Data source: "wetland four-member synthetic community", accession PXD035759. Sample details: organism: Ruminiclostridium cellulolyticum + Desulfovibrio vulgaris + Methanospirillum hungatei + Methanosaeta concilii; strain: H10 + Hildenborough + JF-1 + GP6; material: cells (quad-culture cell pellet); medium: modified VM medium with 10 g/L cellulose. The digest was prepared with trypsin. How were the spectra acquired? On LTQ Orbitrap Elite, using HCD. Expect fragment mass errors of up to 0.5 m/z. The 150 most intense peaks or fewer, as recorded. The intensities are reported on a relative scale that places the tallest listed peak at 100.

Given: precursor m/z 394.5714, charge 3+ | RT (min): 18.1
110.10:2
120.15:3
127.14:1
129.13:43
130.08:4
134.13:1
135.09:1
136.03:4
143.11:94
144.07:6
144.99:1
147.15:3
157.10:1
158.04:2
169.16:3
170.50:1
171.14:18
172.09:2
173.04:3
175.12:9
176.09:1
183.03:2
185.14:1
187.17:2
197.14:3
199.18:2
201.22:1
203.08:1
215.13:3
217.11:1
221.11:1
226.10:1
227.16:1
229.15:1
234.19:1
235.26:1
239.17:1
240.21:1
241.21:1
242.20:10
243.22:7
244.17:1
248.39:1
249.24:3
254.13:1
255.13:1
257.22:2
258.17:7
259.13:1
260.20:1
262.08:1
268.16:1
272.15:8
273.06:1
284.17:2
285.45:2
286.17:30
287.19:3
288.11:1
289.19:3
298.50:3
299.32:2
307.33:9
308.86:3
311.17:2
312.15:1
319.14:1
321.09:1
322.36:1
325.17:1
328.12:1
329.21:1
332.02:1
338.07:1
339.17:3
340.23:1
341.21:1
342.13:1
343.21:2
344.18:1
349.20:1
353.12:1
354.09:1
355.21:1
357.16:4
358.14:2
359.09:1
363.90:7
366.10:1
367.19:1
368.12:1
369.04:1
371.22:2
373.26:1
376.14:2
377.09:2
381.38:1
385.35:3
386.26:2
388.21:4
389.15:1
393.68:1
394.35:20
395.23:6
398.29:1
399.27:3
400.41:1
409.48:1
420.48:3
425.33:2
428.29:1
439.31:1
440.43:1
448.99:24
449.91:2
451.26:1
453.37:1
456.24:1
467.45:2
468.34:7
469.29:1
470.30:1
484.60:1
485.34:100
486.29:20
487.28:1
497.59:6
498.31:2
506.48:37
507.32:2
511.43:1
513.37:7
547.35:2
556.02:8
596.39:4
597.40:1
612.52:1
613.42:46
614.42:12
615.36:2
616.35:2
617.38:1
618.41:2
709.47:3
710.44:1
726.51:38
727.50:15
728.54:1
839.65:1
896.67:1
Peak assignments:
mz,ion
175.12,y_1 +R
289.19,y_2 +N
388.21,y_3 +V
485.34,y_4 +P
613.42,y_5 +K
307.33,y_5 2+
726.51,y_6 +I
363.90,y_6 2+
420.48,y_7 2+ +I
448.99,y_8 2+ +G
506.48,y_9 2+ +D
556.02,y_10 2+ +V
171.14,b_2 +AV
286.17,b_3 +D
272.15,y_2-NH3
596.39,y_5-NH3
709.47,y_6-NH3
143.11,a_2
258.17,a_3
389.15,y_3 isotope
486.29,y_4 isotope
597.40,y_5-NH3 isotope
614.42,y_5 isotope
710.44,y_6-NH3 isotope
727.50,y_6 isotope
Candidates:
1) AVDGIIKPVNR (confident)
Calculated monoisotopic mass: 1180.6928 Da
Error: -0.4 ppm
Bond coverage: 10 of 10
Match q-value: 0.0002
Source protein: Cadherin-like beta-sandwich-like domain-containing protein (Ccel_2490, B8I653)
Residues: 24-34
Taxon: Ruminiclostridium cellulolyticum